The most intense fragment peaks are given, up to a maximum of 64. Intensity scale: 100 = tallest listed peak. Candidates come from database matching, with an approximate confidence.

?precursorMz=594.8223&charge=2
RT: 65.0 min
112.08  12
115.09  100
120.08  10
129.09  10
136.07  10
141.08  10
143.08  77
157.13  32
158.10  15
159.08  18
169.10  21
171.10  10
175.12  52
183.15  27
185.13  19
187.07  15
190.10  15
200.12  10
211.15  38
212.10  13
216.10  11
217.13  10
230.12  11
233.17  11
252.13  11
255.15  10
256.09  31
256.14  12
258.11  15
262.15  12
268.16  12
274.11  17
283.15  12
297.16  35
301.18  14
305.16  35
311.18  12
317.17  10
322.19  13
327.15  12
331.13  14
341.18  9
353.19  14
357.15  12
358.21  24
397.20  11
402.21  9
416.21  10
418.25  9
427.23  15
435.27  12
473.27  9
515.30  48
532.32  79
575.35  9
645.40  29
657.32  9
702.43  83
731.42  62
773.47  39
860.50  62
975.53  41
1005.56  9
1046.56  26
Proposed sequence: AAADSAGLPLFR [very high]
Explained intensity: 55%; Protein: Enolase (eno, Q8NRS1); Location: 120-131; Neutral mass: 1187.630 Da; Order not fixed by the main ion series: none
Fragment ions: 175.12: y1+ +R, 322.19: y2+ +F, 435.27: y3+ +L, 532.32: y4+ +P, 645.40: y5+ +L, 702.43: y6+ +G, 773.47: y7+ +A, 860.50: y8+ +S, 975.53: y9+ +D, 1046.56: y10+ +A, 143.08: b2+ +AA, 657.32: b8+, 305.16: y2-NH3+, 418.25: y3-NH3+, 515.30: y4-NH3+, 115.09: a2+, 256.09: int. ADS-H2O, 274.11: int. ADS, 331.13: int. DSAG, 358.21: int. PLF, 120.08: immonium F

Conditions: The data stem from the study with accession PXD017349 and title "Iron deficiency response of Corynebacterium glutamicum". The sample was obtained from Corynebacterium glutamicum ATCC 13032. Experimental condition: strain: ATCC 13032; genotype: wild type; material: cells; medium: glucose minimal medium; time: late exponential phase; treatment: regular iron; dose: 36 µM iron. Protease for the digest: trypsin. These spectra were measured on TripleTOF 6600.